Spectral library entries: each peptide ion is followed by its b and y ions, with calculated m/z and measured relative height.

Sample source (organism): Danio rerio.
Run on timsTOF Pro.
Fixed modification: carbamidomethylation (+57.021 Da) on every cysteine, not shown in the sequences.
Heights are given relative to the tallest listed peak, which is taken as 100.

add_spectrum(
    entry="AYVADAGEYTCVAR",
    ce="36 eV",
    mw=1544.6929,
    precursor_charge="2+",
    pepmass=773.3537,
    msms={
    235.108: (41, "b2"),
    246.156: (30, "y2"),
    334.176: (93, "b3"),
    345.224: (35, "y3"),
    405.213: (30, "b4"),
    505.255: (33, "y4"),
    520.240: (33, "b5"),
    591.277: (34, "b6"),
    606.303: (100, "y5"),
    648.299: (24, "b7"),
    769.366: (23, "y6"),
    777.341: (63, "b8"),
    898.409: (35, "y7"),
    940.405: (18, "b9"),
    955.430: (68, "y8"),
    1026.467: (27, "y9"),
    1041.452: (8, "b10"),
    1141.494: (12, "y10"),
    1201.483: (26, "b11"),
    1212.531: (21, "y11"),
    1300.551: (30, "b12"),
    1311.600: (29, "y12")
}
)

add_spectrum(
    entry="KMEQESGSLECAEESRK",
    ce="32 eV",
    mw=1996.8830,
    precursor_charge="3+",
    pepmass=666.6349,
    msms={
    260.143: (24, "b2"),
    324.669: (24, "y5(2+)"),
    360.188: (27, "y6(2+)"),
    389.185: (28, "b3"),
    390.246: (30, "y3"),
    439.190: (25, "b8(2+)"),
    440.203: (50, "y7(2+)"),
    495.732: (23, "b9(2+)"),
    504.724: (23, "y8(2+)"),
    517.244: (11, "b4"),
    519.289: (25, "y4"),
    560.253: (20, "b10(2+)"),
    561.266: (24, "y9(2+)"),
    604.782: (22, "y10(2+)"),
    640.268: (21, "b11(2+)"),
    646.286: (25, "b5"),
    648.331: (27, "y5"),
    675.787: (10, "b12(2+)"),
    676.809: (14, "y12(2+)"),
    719.368: (100, "y6"),
    733.319: (10, "b6"),
    741.330: (6, "y13(2+)"),
    790.340: (23, "b7"),
    805.360: (25, "y14(2+)"),
    869.881: (23, "y15(2+)"),
    877.372: (29, "b8"),
    879.399: (30, "y7"),
    935.401: (43, "y16(2+)"),
    990.456: (20, "b9"),
    1008.441: (24, "y8"),
    1119.499: (19, "b10"),
    1121.526: (14, "y9"),
    1265.579: (6, "y11")
}
)

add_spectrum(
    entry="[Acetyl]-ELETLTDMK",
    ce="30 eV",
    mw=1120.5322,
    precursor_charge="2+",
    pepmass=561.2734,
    msms={
    278.153: (50, "y2"),
    393.180: (45, "y3"),
    414.187: (40, "b3"),
    494.228: (100, "y4"),
    515.235: (41, "b4"),
    607.312: (50, "y5"),
    708.360: (38, "y6"),
    837.402: (25, "y7"),
    975.434: (19, "b8")
}
)

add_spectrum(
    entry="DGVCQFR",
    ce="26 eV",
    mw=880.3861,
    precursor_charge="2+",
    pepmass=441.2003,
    msms={
    272.124: (8, "b3"),
    322.187: (48, "y2"),
    450.246: (42, "y3"),
    560.213: (12, "b5"),
    610.277: (100, "y4"),
    709.345: (9, "y5"),
    766.366: (10, "y6")
}
)

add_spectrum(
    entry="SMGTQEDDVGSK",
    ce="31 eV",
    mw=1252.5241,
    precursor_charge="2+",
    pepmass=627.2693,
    msms={
    219.080: (34, "b2"),
    276.101: (82, "b3"),
    291.166: (29, "y3"),
    377.149: (14, "b4"),
    390.235: (38, "y4"),
    505.208: (51, "b5"),
    505.262: (51, "y5"),
    620.289: (82, "y6"),
    634.250: (31, "b6"),
    749.331: (62, "y7"),
    864.304: (46, "b8"),
    877.390: (14, "y8"),
    978.437: (100, "y9"),
    1020.394: (32, "b10"),
    1035.459: (52, "y10")
}
)

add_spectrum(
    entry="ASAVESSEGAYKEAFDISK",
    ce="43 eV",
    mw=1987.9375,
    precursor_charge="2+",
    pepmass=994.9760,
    msms={
    230.114: (35, "b3"),
    329.182: (52, "b4"),
    347.229: (87, "y3"),
    458.225: (61, "b5"),
    462.256: (100, "y4"),
    545.257: (76, "b6"),
    609.324: (62, "y5"),
    632.289: (74, "b7"),
    680.361: (29, "y6"),
    761.331: (29, "b8"),
    809.404: (11, "y7"),
    818.353: (39, "b9"),
    889.390: (48, "b10"),
    937.499: (56, "y8"),
    1052.453: (23, "b11"),
    1100.562: (39, "y9"),
    1180.548: (11, "b12"),
    1228.621: (28, "y11"),
    1357.663: (30, "y12")
}
)

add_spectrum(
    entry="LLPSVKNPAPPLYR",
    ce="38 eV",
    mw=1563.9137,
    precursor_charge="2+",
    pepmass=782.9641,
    msms={
    411.260: (41, "b4"),
    645.372: (100, "y5"),
    752.466: (40, "b7"),
    813.462: (66, "y7"),
    927.505: (52, "y8"),
    1055.600: (67, "y9")
}
)